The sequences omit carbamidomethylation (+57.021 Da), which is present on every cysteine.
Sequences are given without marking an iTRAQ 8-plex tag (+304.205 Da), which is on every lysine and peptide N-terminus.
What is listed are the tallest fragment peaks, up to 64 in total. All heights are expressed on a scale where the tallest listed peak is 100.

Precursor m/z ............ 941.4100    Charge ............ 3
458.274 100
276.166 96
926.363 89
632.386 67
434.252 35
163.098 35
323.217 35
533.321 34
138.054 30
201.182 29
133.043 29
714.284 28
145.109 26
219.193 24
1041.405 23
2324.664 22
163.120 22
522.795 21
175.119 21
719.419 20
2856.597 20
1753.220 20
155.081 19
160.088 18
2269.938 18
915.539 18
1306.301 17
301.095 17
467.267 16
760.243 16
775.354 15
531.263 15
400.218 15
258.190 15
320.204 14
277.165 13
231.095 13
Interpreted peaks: Imm-C(cam) (133.043) | y1 (175.119) | internal TE (231.095) | y2 (276.166) | b1 (434.252) | b2 (533.321) | b3 (632.386) | y5 (714.284) | b4 (719.419) | b6-H2O (915.539) | y7 (926.363) | y8 (1041.405)
Call: EVVSLTEACCAEGADPDCYDTR
P(correct): 90%
PTMs: only the fixed ones
Calculated monoisotopic mass: 2821.2148 Da
Error: -2.3 ppm
Backbone bonds with an ion: 9 of 21
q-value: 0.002
Source protein: Vitamin D-binding protein (GC, P02774)
Species: Homo sapiens
Neutral mass: 2821.208 Da
Stretches of unproven order: L5-A14, P16-D17, C18-D20

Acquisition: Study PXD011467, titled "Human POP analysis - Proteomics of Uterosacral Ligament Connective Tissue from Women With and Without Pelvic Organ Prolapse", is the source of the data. Taxon: Homo sapiens. Recorded for this sample: material: uterosacral ligament connective tissue. Cleavage enzyme: trypsin. Instrument: Q Exactive.